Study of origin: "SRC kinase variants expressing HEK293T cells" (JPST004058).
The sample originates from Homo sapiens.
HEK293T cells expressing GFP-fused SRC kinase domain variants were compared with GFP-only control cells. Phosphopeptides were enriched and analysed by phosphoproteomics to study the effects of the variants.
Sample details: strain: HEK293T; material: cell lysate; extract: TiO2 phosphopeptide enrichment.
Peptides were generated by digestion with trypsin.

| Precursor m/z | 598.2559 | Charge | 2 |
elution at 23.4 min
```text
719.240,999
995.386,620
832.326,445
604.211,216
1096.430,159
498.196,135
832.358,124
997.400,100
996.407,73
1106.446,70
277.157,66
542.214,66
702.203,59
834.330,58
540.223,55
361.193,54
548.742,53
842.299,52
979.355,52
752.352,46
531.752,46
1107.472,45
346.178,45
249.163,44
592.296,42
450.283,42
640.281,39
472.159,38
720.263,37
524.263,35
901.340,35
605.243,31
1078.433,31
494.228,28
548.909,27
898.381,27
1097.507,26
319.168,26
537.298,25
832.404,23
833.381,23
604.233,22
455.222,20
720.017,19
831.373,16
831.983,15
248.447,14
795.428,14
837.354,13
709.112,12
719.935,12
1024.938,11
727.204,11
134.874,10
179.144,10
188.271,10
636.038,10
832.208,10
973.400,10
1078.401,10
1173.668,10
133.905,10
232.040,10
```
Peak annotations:
m/z 277.157: int(YI)
m/z 346.178: b3-H2O+
m/z 498.196: y7++
m/z 592.296: b5+
m/z 604.211: y4+
m/z 719.240: y5+
m/z 832.326: y6+
m/z 995.386: y7+
m/z 1096.430: y8+
Best match: VTYIDY[Phospho]EGR
Posterior probability: 99%
Molecular formula: C50H75N12O20P
Precursor error: +1.2 ppm
Explained intensity: 61%
Backbone bonds with an ion: 5 of 8
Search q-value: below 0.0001
Protein match: Cleavage and polyadenylation specificity factor subunit 2 (CPSF2, Q9P2I0)
Location: 535-543
Residues whose order the peaks leave open: Y6-R9